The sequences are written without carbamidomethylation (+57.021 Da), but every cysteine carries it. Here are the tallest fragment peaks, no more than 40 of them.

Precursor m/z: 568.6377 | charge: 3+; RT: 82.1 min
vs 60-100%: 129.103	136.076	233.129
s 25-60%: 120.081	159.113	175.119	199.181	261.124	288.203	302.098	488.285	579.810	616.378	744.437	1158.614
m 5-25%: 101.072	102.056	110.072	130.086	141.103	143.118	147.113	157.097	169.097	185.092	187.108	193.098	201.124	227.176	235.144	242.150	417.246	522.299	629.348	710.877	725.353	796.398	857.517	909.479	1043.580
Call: VSPYVN(deam)GEIQKAEIR (very high, 99%)
Molecular formula: C75H122N20O25
Calculated monoisotopic mass: 1702.8890 Da
Mass error: +1.3 ppm
From protein: Interferon-induced 35 kDa protein (IFI35, P80217)
Species: Homo sapiens
Observed mass: 1702.891 Da
Stretches of unproven order: V1-S2, G7-E8
Fragment annotation:
101.07  imm(Q)
102.06  imm(E)
136.08  imm(Y)
157.10  SP-CO internal
159.11  a2
169.10  b2-H2O
175.12  y1
185.09  SP internal
187.11  b2
233.13  PY-CO internal
242.15  IQ internal
261.12  PY internal
288.20  y2
302.10  N(deam)GE internal
417.25  y3
488.29  y4
522.30  y9++
579.81  y10++
616.38  y5
629.35  y11++
710.88  y12++
744.44  y6
857.52  y7
1043.58  y9
1158.61  y10

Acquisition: Sampled organism(s): Homo sapiens. The digesting enzyme was trypsin. Peptides were fragmented with HCD.